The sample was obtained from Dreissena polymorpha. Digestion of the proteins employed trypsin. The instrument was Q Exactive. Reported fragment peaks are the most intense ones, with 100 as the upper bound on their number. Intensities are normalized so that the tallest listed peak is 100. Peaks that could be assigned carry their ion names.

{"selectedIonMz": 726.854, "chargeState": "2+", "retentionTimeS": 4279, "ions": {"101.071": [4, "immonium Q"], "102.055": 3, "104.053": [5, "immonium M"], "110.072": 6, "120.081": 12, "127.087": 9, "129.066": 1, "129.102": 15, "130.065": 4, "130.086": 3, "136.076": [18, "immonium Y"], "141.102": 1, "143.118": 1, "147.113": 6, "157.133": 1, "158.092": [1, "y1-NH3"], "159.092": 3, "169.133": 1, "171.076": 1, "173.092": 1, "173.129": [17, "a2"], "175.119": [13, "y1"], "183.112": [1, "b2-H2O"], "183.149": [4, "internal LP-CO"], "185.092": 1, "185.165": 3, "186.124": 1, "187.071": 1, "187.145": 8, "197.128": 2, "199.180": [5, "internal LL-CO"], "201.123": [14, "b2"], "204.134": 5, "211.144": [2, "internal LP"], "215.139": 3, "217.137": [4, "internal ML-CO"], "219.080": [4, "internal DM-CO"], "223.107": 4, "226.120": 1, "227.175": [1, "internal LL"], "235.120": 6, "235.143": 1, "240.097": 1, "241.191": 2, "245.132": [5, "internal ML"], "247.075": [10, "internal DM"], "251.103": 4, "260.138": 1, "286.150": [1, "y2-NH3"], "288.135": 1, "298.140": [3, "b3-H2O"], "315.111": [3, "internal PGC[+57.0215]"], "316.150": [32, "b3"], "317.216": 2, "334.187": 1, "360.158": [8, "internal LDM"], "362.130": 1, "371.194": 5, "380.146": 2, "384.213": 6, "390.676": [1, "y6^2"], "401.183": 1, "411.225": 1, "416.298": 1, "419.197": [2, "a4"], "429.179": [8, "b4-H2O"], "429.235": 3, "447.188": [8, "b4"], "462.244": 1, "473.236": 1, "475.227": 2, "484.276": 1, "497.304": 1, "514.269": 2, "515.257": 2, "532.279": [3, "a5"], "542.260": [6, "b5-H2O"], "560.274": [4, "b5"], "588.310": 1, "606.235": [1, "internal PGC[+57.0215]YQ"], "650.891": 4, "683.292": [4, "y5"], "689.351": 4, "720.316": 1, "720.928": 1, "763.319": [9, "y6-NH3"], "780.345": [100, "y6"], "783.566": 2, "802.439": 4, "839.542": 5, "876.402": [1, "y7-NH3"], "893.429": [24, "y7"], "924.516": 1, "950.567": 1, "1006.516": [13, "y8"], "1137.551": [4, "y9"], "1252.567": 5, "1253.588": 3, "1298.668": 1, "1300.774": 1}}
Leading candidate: SLDMLLPGC[+57.0215]YQR
Confidence: very high
Molecular formula: C62H101N17O19S2
Monoisotopic mass: 1451.6901 Da
Explained intensity: 65%
Observed mass: 1451.693 Da
Order taken from the database: S1-L2, G8-Q11